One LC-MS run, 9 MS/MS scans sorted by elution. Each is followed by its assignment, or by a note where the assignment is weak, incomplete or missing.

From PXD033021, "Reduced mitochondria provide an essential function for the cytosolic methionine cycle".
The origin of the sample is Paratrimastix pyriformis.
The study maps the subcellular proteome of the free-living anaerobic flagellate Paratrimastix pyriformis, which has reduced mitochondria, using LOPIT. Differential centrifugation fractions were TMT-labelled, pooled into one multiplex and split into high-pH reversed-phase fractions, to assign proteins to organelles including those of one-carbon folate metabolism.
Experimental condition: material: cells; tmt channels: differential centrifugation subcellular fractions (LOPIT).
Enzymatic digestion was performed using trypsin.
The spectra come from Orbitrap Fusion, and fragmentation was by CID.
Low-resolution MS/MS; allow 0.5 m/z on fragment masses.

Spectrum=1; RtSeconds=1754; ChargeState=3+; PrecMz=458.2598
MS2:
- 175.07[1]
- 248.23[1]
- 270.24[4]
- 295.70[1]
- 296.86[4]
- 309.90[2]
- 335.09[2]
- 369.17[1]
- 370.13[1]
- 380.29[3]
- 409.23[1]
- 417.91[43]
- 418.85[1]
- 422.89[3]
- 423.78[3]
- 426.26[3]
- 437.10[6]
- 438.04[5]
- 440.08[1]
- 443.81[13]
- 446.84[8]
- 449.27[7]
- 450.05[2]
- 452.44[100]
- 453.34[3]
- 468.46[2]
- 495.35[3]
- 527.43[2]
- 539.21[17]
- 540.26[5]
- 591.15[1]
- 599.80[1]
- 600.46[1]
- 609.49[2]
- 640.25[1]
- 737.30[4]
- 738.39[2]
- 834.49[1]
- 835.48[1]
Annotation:
mz,ion
426.26,y3 +NHR
737.30,y6 +PIT
417.91,y7^2+ +P
539.21,b3 +[TMT6plex]-AHT
270.24,b3^2+
452.44,prec-H2O^3+
540.26,b3 isotope
738.39,y6 isotope
Candidate: [TMT6plex]-AHTPPITNHR
Confidence: probable
Alternatives: nothing close
Modifications: a TMT 6/10/11-plex tag on the N-terminus
Elemental formula: C57[13C]4H98N19[15N]O16
Mass error: +0.1 ppm
Order not shown by the fragments: A1-T3, P5-T7, N8-R10

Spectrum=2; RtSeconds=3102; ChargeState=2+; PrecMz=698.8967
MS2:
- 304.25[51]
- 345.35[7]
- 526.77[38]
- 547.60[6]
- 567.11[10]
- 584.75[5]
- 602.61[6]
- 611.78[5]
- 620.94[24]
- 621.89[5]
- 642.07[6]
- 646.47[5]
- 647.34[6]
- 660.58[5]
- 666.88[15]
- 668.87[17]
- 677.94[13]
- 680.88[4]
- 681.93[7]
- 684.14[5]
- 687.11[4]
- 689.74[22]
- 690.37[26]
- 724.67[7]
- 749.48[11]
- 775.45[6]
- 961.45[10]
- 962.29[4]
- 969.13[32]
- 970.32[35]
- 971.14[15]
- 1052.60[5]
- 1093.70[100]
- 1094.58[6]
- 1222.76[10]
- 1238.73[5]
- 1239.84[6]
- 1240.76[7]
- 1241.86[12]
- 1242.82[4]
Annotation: none
Candidate: no confident match

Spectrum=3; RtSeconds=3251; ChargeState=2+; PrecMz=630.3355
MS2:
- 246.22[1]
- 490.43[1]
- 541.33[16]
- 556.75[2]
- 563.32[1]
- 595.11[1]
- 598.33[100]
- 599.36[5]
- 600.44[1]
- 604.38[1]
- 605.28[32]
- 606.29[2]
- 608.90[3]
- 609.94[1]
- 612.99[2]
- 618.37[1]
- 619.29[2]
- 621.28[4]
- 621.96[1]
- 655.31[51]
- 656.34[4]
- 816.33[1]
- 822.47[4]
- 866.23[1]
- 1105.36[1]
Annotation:
mz,ion
655.31,y6
605.28,b3 +[TMT6plex]-M[Oxidation]LD
816.33,b5 +PN
541.33,y5-NH3
621.28,prec-H2O^2+
606.29,b3 isotope
656.34,y6 isotope
Candidate: [TMT6plex]-M[Oxidation]LDPNPATR
Confidence: uncertain
Alternatives: nothing close

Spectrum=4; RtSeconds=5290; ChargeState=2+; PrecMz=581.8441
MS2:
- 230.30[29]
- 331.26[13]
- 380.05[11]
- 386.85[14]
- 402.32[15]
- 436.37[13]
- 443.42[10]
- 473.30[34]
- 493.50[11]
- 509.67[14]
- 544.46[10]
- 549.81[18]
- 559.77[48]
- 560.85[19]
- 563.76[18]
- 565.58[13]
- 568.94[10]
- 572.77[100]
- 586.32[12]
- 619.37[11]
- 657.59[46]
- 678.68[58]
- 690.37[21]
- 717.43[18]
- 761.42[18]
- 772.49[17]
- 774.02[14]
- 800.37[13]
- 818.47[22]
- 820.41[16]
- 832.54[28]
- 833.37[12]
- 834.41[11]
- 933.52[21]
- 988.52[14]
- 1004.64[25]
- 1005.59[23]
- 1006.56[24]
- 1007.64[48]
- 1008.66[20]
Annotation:
mz,ion
690.37,y6
761.42,y7 +A
832.54,y8 +A
331.26,b1 +[TMT6plex]-T
402.32,b2 +A
473.30,b3 +A
586.32,b4 +L
717.43,b5 +M
818.47,b6 +T
988.52,b8 +LG
800.37,b6-H2O
572.77,prec-H2O^2+
833.37,y8 isotope
Candidate: [TMT6plex]-TAALMTLGR
Confidence: probable
Alternatives: nothing close
Modifications: a TMT 6/10/11-plex tag on the N-terminus
Elemental formula: C47[13C]4H92N13[15N]O14S
Mass error: -0.5 ppm
Protein: DUF913 domain-containing protein (PAPYR_10854, A0ABQ8U504)
Position in protein: 304-312
Order not shown by the fragments: L7-G8

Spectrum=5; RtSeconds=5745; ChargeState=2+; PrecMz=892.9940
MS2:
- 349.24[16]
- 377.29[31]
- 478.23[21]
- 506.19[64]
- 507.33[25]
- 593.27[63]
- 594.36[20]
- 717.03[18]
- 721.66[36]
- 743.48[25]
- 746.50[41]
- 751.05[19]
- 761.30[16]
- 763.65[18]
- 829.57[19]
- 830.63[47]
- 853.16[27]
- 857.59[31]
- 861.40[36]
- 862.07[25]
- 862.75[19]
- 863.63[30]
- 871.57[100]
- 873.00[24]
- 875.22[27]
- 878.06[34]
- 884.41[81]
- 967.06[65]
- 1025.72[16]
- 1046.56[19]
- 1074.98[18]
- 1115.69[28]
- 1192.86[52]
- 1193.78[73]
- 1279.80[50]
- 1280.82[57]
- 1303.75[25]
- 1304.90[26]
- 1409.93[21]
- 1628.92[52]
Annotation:
mz,ion
721.66,y7
1192.86,y12
1279.80,y13 +S
377.29,b1 +[TMT6plex]-F
506.19,b2 +E
593.27,b3 +S
761.30,b5 +PA
862.75,b6 +T
1303.75,b11
743.48,b5-H2O
1046.56,b8-H2O
349.24,a1
478.23,a2
884.41,prec-H2O^2+
507.33,b2 isotope
594.36,b3 isotope
1304.90,b11 isotope
Candidate: [TMT6plex]-FESPATTTPAAPLPR
Confidence: favoured
Alternatives: nothing close

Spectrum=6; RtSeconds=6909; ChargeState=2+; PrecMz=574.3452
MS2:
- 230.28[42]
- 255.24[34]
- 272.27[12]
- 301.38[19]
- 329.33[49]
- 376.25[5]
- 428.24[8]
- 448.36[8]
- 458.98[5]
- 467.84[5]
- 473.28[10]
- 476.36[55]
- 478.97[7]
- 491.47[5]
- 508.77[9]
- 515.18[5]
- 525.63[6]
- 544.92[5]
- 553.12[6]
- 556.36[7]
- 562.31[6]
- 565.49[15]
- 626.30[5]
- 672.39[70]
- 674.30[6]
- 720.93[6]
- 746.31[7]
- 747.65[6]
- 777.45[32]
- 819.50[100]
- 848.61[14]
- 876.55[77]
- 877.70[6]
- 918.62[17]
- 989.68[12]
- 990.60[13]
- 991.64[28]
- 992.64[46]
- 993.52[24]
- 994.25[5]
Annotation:
mz,ion
272.27,y2 +PR
428.24,y4 +GV
672.39,y6 +PF
819.50,y7 +F
329.33,b1 +[TMT6plex]-V
476.36,b2 +F
777.45,b5 +PFG
876.55,b6 +V
556.36,b3-NH3
301.38,a1
448.36,a2
848.61,a6
565.49,prec-H2O^2+
877.70,b6 isotope
Candidate: [TMT6plex]-VFPFGVPR
Confidence: probable
Alternatives: nothing close
Modifications: a TMT 6/10/11-plex tag on the N-terminus
Elemental formula: C54[13C]4H87N12[15N]O11
Mass error: +0.5 ppm
Protein: Uncharacterized protein (PAPYR_2283, A0ABQ8UU39)
Position in protein: 52-59
Order not shown by the fragments: P3-F4, P7-R8

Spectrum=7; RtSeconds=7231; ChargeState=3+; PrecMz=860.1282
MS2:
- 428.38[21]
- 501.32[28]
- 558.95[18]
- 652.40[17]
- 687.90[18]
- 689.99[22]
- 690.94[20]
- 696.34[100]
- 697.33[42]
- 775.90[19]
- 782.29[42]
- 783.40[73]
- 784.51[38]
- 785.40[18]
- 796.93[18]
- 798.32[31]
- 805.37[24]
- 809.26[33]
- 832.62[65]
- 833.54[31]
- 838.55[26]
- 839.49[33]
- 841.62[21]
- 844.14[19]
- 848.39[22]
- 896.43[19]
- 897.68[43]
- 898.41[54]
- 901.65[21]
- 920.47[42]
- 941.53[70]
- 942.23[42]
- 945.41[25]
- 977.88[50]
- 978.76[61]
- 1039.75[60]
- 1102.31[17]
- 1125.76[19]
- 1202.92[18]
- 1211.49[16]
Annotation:
mz,ion
428.38,y3 +RPR
839.49,y16^2+
1125.76,y22^2+
501.32,b3 +[TMT6plex]-VGD
901.65,b7
1202.92,b22^2+
838.55,y8-NH3
796.93,b14-H2O^2+
1039.75,y10 or y20^2+
Candidate: [TMT6plex]-VGDTVTVSFTSSEALLAGADRPR
Confidence: favoured
Alternatives: nothing close

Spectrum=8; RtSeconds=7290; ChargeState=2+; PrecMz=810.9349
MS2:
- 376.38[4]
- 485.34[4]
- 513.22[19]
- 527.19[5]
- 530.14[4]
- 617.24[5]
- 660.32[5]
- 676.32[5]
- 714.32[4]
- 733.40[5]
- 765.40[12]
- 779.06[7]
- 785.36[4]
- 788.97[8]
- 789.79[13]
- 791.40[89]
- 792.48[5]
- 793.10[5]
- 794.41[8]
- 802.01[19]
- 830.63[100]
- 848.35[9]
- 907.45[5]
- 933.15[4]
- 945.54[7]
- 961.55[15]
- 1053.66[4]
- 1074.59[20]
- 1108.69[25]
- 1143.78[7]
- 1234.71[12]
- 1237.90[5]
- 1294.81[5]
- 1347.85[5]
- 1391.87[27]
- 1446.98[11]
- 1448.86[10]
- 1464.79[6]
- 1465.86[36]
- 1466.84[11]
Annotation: none
Candidate: no confident match

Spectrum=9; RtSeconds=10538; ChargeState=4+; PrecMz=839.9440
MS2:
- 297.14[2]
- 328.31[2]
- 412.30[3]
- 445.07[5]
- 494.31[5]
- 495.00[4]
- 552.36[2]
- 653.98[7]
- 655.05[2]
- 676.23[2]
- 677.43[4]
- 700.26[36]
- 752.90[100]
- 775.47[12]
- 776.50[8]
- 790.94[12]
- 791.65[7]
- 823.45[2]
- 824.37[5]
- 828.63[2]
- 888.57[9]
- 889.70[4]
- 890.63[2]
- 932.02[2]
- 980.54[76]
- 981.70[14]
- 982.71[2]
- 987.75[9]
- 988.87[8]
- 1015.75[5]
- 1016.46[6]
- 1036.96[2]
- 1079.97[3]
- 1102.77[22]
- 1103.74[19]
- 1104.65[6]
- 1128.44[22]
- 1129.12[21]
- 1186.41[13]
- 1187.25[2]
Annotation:
mz,ion
653.98,y19^3+
1015.75,y20^2+ +A
1079.97,y21^2+ +Q
1128.44,y22^2+ +P
790.94,y23^3+ +D
775.47,b5
888.57,b6 +L
987.75,b7 +V
1102.77,b8 +D
700.26,b11^2+ +PQA
776.50,b5 isotope
889.70,b6 isotope
1103.74,b8 isotope
Candidate: [TMT6plex]-LFDAVLVDPQAPGSPFDVFIDAAAGGERPR
Confidence: probable
Alternatives: nothing close
Modifications: a TMT 6/10/11-plex tag on the N-terminus
Elemental formula: C150[13C]4H235N38[15N]O45
Mass error: +1.9 ppm
Protein: Guanine deaminase (PAPYR_11697, A0ABQ8U5Z1)
Position in protein: 419-448
Order not shown by the fragments: L1-V5, P12-R30